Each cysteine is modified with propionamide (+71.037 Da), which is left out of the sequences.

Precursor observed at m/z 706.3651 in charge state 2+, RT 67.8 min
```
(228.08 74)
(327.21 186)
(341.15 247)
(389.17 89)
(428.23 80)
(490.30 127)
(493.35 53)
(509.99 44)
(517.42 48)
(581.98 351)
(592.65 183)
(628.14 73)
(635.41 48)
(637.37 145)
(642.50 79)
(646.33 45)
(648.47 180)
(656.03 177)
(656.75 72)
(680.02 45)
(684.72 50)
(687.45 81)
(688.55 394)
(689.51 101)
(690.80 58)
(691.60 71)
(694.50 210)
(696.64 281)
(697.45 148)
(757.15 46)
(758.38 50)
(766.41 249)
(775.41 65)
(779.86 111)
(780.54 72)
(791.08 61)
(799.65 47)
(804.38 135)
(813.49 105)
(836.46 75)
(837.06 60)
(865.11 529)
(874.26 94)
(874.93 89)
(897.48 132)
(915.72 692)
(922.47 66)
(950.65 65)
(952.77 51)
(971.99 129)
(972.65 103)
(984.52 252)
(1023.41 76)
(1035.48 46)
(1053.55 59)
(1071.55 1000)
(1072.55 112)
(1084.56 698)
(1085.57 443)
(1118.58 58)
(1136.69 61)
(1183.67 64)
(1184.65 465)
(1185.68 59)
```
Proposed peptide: NLISSMEFTLTR
How sure: 0.99
Other contenders: none in contention
Formula: C61H102N16O20S
Calculated mass: 1410.7177 Da
Precursor mass error: -1.5 ppm
Matched intensity: 35%
Bond coverage: 9 of 11
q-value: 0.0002
Observed mass: 1410.716 Da
Annotation:
```
(228.08 74) = b2
(327.21 186) = none
(341.15 247) = b3
(389.17 89) = y3
(428.23 80) = b4
(490.30 127) = y4
(493.35 53) = none
(509.99 44) = none
(517.42 48) = none
(581.98 351) = none
(592.65 183) = none
(628.14 73) = none
(635.41 48) = none
(637.37 145) = y5
(642.50 79) = none
(646.33 45) = b6
(648.47 180) = none
(656.03 177) = none
(656.75 72) = none
(680.02 45) = none
(684.72 50) = none
(687.45 81) = none
(688.55 394) = none
(689.51 101) = none
(690.80 58) = none
(691.60 71) = none
(694.50 210) = none
(696.64 281) = none
(697.45 148) = none
(757.15 46) = none
(758.38 50) = b7-NH3
(766.41 249) = y6
(775.41 65) = b7
(779.86 111) = none
(780.54 72) = none
(791.08 61) = none
(799.65 47) = none
(804.38 135) = none
(813.49 105) = none
(836.46 75) = none
(837.06 60) = none
(865.11 529) = none
(874.26 94) = none
(874.93 89) = none
(897.48 132) = y7
(915.72 692) = none
(922.47 66) = b8
(950.65 65) = none
(952.77 51) = none
(971.99 129) = none
(972.65 103) = none
(984.52 252) = y8
(1023.41 76) = b9
(1035.48 46) = none
(1053.55 59) = y9-H2O
(1071.55 1000) = y9
(1072.55 112) = y9 13C
(1084.56 698) = none
(1085.57 443) = none
(1118.58 58) = b10-H2O
(1136.69 61) = b10
(1183.67 64) = none
(1184.65 465) = y10
(1185.68 59) = y10 13C
```

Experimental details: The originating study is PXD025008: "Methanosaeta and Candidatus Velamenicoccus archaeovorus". The sample: run type: fraction series; organism: Methanosaeta and Candidatus Velamenicoccus archaeovorus (enrichment culture); material: cells; medium: methanogenic medium with limonene as carbon source; extract: 10 000 S pellet (10kS cells); fraction: gel slice 02. The protease here was trypsin. Peptides were fragmented with CID and the spectra were recorded on LTQ Orbitrap Velos. MS2 resolution: low (0.5 m/z tolerance).